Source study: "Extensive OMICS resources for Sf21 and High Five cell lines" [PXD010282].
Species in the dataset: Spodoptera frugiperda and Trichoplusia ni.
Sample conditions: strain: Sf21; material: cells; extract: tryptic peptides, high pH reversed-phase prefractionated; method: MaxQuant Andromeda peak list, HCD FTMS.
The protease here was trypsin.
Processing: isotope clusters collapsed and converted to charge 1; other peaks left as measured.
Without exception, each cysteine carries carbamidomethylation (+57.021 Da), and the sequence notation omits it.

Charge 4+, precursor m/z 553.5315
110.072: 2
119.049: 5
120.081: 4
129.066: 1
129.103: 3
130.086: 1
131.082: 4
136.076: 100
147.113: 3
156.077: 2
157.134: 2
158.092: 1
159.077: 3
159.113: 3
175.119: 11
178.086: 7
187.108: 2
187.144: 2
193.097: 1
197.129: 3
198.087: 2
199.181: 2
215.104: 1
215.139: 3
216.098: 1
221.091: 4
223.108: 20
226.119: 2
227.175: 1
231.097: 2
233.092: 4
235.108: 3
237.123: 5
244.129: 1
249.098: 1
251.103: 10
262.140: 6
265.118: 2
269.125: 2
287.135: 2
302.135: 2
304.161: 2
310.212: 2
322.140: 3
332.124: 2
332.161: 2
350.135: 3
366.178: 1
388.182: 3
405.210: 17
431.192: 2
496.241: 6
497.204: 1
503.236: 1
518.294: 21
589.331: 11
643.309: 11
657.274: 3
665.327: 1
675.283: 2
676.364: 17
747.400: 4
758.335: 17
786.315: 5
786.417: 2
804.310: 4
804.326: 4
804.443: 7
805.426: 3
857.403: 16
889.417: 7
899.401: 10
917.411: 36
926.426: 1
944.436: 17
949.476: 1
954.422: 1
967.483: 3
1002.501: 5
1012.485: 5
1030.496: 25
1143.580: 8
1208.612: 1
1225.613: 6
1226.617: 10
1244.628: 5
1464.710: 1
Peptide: EHVHGDELILTYGASAITER
Posterior probability: 0.99
Mods: none | Chemical formula: C96H151N27O33 | Bonds covered: 15 of 19 | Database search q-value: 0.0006 | Observed mass: 2210.097 Da | Order not shown by the fragments: E1-V3, G5-D6, Y12-G13
Peak annotations: imm(H) = 110.07, int GA = 129.07, int AS-CO = 131.08, imm(Y) = 136.08, y1-NH3+ = 158.09, int AS = 159.08, y1+ = 175.12, int LT-CO = 187.14, int YG-CO = 193.10, int LT-H2O = 197.13, int GAS-H2O = 198.09, int LI-CO = 199.18, int LT = 215.14, int GAS = 216.10, int YG = 221.09, int LI = 227.18, int TE = 231.10, int TY-CO = 237.12, b2-H2O+ = 249.10, int TY = 265.12, y2-NH3+ = 287.14, y2+ = 304.16, int TYG = 322.14, b3+ = 366.18, y3-NH3+ = 388.18, y3+ = 405.21, b4+ = 503.24, y4+ = 518.29, y5+ = 589.33, b6-H2O+ = 657.27, b6+ = 675.28, y6+ = 676.36, y7+ = 747.40, b7-H2O+ = 786.32, y8-H2O+ = 786.42, b7+ = 804.33, a8+ = 889.42, b8-H2O+ = 899.40, b8+ = 917.41, y9-H2O+ = 949.48, y9+ = 967.48, a9+ = 1002.50, b9-H2O+ = 1012.49, b9+ = 1030.50, b10+ = 1143.58, b11-H2O+ = 1226.62, b11+ = 1244.63, b13+ = 1464.71